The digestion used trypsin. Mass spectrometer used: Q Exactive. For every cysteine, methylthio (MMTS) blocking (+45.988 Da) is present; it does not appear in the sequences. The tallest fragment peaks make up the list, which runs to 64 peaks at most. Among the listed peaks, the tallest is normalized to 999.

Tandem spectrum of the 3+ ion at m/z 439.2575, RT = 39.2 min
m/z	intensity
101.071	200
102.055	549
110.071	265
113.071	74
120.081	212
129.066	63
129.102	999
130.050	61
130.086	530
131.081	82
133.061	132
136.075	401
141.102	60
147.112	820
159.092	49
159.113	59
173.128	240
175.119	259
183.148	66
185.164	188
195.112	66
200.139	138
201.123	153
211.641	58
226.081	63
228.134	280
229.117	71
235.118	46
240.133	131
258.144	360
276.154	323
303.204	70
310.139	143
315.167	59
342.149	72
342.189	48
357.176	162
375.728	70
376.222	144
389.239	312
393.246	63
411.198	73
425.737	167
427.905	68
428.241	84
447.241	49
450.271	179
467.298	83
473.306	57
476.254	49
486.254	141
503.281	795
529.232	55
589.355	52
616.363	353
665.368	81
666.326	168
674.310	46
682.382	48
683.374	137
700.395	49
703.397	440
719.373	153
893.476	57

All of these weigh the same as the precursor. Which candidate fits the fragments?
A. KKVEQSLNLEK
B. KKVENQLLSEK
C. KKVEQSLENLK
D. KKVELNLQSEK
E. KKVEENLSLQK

Candidate A, KKVEQSLNLEK.

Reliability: 99%
Fragment assignments: 101.071: imm(Q); 102.055: imm(E); 129.102: b2^2+; 130.086: y1-NH3; 147.112: y1; 173.128: SL-CO internal; 200.139: LN-CO internal; 201.123: SL internal; 228.134: LN internal; 229.117: VE internal; 258.144: y2-H2O; 276.154: y2; 315.167: SLN internal; 342.189: b6-NH3^2+; 357.176: VEQ internal; 389.239: y3; 467.298: b4-H2O; 486.254: y4-NH3; 503.281: y4; 616.363: y5; 682.382: b6-H2O; 683.374: b6-NH3; 700.395: b6; 703.397: y6